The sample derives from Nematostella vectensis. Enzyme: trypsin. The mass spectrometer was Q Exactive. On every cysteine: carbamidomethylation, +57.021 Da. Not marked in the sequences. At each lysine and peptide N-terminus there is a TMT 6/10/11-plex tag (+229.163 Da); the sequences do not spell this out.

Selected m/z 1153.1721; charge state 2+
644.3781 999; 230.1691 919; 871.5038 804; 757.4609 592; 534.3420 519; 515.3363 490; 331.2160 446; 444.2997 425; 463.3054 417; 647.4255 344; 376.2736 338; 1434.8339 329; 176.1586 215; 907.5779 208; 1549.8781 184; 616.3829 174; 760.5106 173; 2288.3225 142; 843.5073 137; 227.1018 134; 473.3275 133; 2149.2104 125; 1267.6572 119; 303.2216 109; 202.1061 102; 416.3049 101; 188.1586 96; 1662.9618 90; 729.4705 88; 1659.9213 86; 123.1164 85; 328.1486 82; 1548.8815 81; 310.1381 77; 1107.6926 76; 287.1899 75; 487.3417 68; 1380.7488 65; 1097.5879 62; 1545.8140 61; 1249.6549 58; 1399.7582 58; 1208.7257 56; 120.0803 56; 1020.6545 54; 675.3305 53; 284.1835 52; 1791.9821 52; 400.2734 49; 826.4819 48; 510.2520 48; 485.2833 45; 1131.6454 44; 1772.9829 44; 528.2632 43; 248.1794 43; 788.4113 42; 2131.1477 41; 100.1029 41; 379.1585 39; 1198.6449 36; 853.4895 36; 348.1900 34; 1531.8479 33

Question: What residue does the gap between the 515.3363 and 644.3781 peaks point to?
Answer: Subtraction gives 129.0418, which matches the residue mass of glutamate (E) (129.0426).

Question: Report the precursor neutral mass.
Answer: 2304.330 Da, obtained as 2 × (m/z − 1.00728).

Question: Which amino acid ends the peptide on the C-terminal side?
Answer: K = lysine.

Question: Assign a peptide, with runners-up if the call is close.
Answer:
1. TLAELNPETSLFIIASK (secure)

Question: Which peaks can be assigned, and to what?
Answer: 120.0803 = immonium F, 227.1018 = internal PE, 230.1691 = whole tag, 303.2216 = a1, 310.1381 = internal PET-H2O, 328.1486 = internal PET, 331.2160 = b1, 348.1900 = internal SLF, 376.2736 = y1, 416.3049 = a2, 444.2997 = b2, 463.3054 = y2, 487.3417 = a3, 515.3363 = b3, 528.2632 = internal PETSL, 534.3420 = y3, 616.3829 = a4, 644.3781 = b4, 647.4255 = y4, 675.3305 = internal PETSLF, 729.4705 = a5, 757.4609 = b5, 760.5106 = y5, 843.5073 = a6, 853.4895 = b6-H2O, 871.5038 = b6, 907.5779 = y6, 1020.6545 = y7, 1097.5879 = b8, 1107.6926 = y8, 1198.6449 = b9, 1267.6572 = b10-H2O, 1380.7488 = b11-H2O, 1434.8339 = y11, 1531.8479 = y12-NH3, 1545.8140 = b12, 1548.8815 = y12, 1772.9829 = y14-H2O

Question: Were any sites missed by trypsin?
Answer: Zero missed sites.

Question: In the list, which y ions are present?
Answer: y1, y2, y3, y4, y5, y6, y7, y8, y11 and y12.